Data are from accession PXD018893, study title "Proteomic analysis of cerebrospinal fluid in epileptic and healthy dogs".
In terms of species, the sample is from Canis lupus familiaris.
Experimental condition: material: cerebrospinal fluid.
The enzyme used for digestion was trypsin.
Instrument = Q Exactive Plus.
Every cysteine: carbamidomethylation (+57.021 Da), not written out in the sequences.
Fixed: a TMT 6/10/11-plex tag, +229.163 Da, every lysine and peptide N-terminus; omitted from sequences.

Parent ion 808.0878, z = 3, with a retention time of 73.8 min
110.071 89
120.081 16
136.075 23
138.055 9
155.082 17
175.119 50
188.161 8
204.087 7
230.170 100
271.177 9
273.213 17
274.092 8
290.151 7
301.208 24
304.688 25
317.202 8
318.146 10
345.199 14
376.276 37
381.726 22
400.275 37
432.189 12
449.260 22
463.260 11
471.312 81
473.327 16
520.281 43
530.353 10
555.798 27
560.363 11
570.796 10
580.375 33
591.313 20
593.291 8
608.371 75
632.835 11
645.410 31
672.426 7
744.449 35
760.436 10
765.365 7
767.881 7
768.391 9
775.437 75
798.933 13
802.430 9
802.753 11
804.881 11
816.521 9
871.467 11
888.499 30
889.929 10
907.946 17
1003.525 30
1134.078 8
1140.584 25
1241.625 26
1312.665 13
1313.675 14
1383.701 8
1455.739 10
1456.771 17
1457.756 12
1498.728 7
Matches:
1) AVAHPGYNAATHDQDIMLLR: very high
Calculated monoisotopic mass: 2421.2426 Da
Precursor mass error: -0.4 ppm
Order taken from the database: P5-G6, I16-L19
Fragment ions: 110.071 -> immonium H | 136.075 -> immonium Y | 155.082 -> int(PG) | 175.119 -> y1 | 230.170 -> cleaved tag | 271.177 -> y2-NH3 | 273.213 -> a1 | 301.208 -> b1 | 304.688 -> b4^2+ | 318.146 -> int(PGY) | 381.726 -> b6^2+ | 400.275 -> b2 | 432.189 -> int(PGYN) | 463.260 -> b7^2+ | 471.312 -> b3 | 520.281 -> b8^2+ | 555.798 -> b9^2+ | 570.796 -> y9^2+ | 580.375 -> a4 | 591.313 -> b10^2+ | 608.371 -> b4 | 632.835 -> b11-H2O^2+ | 645.410 -> y5 | 760.436 -> y6 | 767.881 -> b13^2+ | 871.467 -> y7-NH3 | 888.499 -> y7 | 907.946 -> y16^2+ | 1003.525 -> y8 | 1140.584 -> y9 | 1241.625 -> y10 | 1312.665 -> y11 | 1313.675 -> y11 isotope | 1383.701 -> y12